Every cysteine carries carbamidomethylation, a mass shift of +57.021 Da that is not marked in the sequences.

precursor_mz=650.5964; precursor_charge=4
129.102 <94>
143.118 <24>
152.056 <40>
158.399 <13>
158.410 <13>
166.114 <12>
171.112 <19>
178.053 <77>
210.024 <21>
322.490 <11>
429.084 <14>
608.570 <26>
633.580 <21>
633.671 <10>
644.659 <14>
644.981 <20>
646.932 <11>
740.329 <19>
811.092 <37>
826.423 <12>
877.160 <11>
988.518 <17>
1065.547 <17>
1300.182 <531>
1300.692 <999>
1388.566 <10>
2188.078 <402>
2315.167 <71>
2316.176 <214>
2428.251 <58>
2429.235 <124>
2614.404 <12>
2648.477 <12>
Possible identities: {"AVIKGETATRPQDEITVQMAERR": "60%"}
Matched peaks: y2 2+ = 166.114 | y19 = 2188.078 | y20 = 2316.176 | b2 = 171.112 | a2 = 143.118 | prec 2+ = 1300.182 | prec 2+ 13C = 1300.692

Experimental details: The biological material was derived from Escherichia coli. Recorded for this sample: strain: chi1488 (minicell-producing); material: minicells (cell poles); extract: anti-GFP pull-down of MS2-GFP-bound RNA, on-bead tryptic digest. The sample was digested using trypsin. Instrument = Q Exactive Plus. The software merged each recognised isotope cluster into one peak at charge 1.